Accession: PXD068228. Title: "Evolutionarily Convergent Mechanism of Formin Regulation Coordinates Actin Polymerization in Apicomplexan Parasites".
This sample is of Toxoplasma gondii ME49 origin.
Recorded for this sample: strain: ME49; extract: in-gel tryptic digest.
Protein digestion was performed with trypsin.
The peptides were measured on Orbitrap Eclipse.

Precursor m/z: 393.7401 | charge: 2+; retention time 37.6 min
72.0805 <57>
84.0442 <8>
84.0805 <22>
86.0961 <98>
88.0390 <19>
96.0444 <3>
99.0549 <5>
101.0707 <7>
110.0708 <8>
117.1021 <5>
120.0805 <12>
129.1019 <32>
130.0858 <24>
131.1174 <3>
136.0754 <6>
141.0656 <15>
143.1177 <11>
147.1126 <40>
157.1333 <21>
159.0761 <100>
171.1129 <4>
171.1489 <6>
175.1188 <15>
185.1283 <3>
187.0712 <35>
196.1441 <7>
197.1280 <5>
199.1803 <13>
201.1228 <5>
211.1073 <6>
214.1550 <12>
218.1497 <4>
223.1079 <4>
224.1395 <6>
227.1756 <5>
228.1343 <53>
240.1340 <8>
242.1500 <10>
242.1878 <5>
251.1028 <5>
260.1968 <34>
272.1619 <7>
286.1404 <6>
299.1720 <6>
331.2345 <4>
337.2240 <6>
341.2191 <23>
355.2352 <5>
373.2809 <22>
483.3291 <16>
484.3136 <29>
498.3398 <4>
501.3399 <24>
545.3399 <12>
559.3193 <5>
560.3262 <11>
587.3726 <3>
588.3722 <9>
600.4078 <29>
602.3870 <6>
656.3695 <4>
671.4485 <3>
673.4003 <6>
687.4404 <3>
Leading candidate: DAVQILK - weak; alternatively DAVQIIK - weak
Mass alone cannot separate the I and L versions.
Neutral mass: 785.466 Da
Peaks accounted for for the first candidate: 72.0805 is Imm-V, 84.0442 is Imm-Q-NH3, 84.0805 is Imm-K-NH3, 86.0961 is Imm-L/I, 88.0390 is a1+, 101.0707 is Imm-Q, 129.1019 is y1-H2O+, 130.0858 is y1-NH3+, 143.1177 is internal AV-CO, 147.1126 is y1+, 159.0761 is a2+, 171.1129 is internal AV, 187.0712 is b2+, 199.1803 is internal IL-CO, 214.1550 is internal QI-CO, 227.1756 is internal IL, 228.1343 is internal VQ, 242.1500 is internal QI, 242.1878 is y2-H2O+, 260.1968 is y2+, 286.1404 is b3+, 299.1720 is internal AVQ, 341.2191 is internal VQI, 355.2352 is internal QIL, 373.2809 is y3+, 483.3291 is y4-H2O+, 484.3136 is y4-NH3+, 501.3399 is y4+, 600.4078 is y5+, 671.4485 is y6+